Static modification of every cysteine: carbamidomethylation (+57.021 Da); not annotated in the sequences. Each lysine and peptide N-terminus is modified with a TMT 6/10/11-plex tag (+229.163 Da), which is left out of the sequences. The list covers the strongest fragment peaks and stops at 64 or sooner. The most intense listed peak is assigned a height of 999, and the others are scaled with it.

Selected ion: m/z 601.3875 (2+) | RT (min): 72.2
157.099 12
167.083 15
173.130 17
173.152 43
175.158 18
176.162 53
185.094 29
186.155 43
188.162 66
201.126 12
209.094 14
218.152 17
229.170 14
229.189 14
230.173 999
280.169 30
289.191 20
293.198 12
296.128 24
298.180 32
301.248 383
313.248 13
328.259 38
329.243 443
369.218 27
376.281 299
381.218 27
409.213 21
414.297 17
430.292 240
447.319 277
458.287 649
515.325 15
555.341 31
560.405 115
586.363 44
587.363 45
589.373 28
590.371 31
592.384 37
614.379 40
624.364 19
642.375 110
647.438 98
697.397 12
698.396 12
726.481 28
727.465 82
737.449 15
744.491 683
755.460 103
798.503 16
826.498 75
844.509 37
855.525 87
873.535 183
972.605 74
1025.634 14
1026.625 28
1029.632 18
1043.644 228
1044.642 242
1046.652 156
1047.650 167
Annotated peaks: intact tag 230.173, y5 744.491, b2 458.287, b1 329.243, a1 301.248, y1 376.281, y2 447.319, a2 430.292, y6 873.535, y3 560.405, b4 642.375, b5 755.460, y4 647.438, y6-H2O 855.525, y5-NH3 727.465, b6 826.498, a4 614.379, prec-H2O++ 592.384, int. PSL 298.180, b3 555.341, int. PSL-H2O 280.169, int. PS 185.094, y5-H2O 726.481, int. PSLA 369.218, b4-H2O 624.364, int. SL-CO 173.130, a6 798.503, int. PS-H2O 167.083, b5-H2O 737.449, int. SL 201.126, int. PS-CO 157.099
Likeliest peptide: VEPSLAK, probability 0.99
Mods: only the fixed ones
Precursor mass error: +10.0 ppm
Explained intensity: 76%
From protein: 4-phytase (Dhaf_0453, B8G1Z7)
Protein positions: 89-95
Taxon: Desulfitobacterium hafniense
Precursor neutral mass: 1200.760 Da

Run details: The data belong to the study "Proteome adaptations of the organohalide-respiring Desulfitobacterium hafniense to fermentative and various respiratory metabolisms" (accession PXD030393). Species sampled: Desulfitobacterium hafniense DCB-2. Recorded for this sample: strain: DCB-2; material: cells; extract: OFF-Gel peptide fraction; fraction: 06. Proteins were subjected to digestion with trypsin. Acquisition details: instrument Orbitrap Fusion Lumos, fragmentation HCD.